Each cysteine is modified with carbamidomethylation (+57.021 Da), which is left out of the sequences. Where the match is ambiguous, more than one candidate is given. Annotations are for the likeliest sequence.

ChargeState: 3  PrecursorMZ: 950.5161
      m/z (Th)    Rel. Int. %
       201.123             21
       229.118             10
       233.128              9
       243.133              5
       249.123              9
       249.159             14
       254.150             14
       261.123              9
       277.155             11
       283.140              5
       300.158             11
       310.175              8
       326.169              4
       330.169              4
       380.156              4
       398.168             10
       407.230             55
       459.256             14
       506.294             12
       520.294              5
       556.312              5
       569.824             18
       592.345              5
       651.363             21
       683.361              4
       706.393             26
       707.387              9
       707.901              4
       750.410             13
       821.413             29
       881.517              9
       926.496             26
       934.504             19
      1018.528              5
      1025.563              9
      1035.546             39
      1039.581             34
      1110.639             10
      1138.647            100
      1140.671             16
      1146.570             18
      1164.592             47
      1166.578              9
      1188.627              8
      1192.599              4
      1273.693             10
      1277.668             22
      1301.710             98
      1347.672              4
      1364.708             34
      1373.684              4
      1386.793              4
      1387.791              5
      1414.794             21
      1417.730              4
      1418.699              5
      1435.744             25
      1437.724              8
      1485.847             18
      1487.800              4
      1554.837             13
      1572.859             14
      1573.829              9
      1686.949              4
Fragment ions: 310.175 -> y2+ +YK; 407.230 -> y3+ +P; 592.345 -> y5+ +GK; 706.393 -> y6+ +N; 821.413 -> y7+ +D; 934.504 -> y8+ +L; 1035.546 -> y9+ +T; 1164.592 -> y10+ +E; 1277.668 -> y11+ +L; 1364.708 -> y12+ +S; 1435.744 -> y13+ +A; 300.158 -> b3+ +LAD; 926.496 -> b8+; 1039.581 -> b9+ +I; 520.294 -> b9++; 1138.647 -> b10+ +V; 569.824 -> b10++; 1301.710 -> b11+ +Y; 651.363 -> b11++; 1414.794 -> b12+ +I; 707.901 -> b12++; 1485.847 -> b13+ +A; 1572.859 -> b14+ +S; 1018.528 -> y9-NH3+; 1146.570 -> y10-H2O+; 1347.672 -> y12-NH3+; 1417.730 -> y13-H2O+; 1418.699 -> y13-NH3+; 1554.837 -> b14-H2O+; 1386.793 -> a12+; 201.123 -> internal SL; 229.118 -> internal DL; 233.128 -> internal PY-CO; 243.133 -> internal IE; 249.159 -> internal YI-CO; 261.123 -> internal PY; 277.155 -> internal YI; 330.169 -> internal SLE; 1387.791 -> a12+ M+1
Proposed peptide: LADLIERDIVYIASLETLDNGKPYK
Conf.: near certain, 99%
Not ruled out: -
Chemical formula: C129H209N31O41
Precursor error: +1.5 ppm
Explained intensity: 80%
Cleavages seen: 16 of 24
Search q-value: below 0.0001

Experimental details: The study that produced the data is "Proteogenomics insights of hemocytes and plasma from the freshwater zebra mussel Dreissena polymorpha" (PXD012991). Species sampled: Dreissena polymorpha. The sample was digested using trypsin. Note that the instrument was Q Exactive.